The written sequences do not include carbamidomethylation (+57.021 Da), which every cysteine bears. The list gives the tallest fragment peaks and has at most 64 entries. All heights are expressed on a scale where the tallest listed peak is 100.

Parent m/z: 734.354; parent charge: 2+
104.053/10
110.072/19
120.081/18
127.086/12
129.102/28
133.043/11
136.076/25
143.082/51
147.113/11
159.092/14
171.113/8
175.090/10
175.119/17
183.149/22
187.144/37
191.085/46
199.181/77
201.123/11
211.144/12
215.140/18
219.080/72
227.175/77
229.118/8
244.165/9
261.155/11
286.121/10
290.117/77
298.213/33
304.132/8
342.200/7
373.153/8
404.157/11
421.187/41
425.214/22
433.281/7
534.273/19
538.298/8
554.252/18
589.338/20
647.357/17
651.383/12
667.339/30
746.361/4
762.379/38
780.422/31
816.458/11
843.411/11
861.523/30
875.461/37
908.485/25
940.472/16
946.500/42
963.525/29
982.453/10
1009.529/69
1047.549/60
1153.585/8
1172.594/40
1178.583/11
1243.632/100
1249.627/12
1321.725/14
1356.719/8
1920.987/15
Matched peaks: 147.11 -> y_1, 261.16 -> y_2, 421.19 -> y_3, 534.27 -> y_4, 647.36 -> y_5, 762.38 -> y_6, 875.46 -> y_7, 946.50 -> y_8, 1047.55 -> y_9, 1178.58 -> y_10, 1249.63 -> y_11, 219.08 -> b_2, 290.12 -> b_3, 129.10 -> y_1-H2O, 404.16 -> y_3-NH3, 191.09 -> a_2, 286.12 -> int. AMT-H2O, 304.13 -> int. AMT, 342.20 -> int. IDL, 104.05 -> M immonium, 133.04 -> C(cam) immonium
Rank 1: SMAMTAIDLLCNK
Estimated confidence: 99%
Mods: only the fixed ones; Calculated monoisotopic mass: 1466.6931 Da; Share of listed intensity explained: 36%; Bonds covered: 11 of 12; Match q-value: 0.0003; Taxon: Nematostella vectensis

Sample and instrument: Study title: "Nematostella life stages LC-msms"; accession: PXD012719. Origin (species): Nematostella vectensis. Digest: trypsin. MS instrument: Q Exactive. Note that fragments of known charge are reported as if singly charged.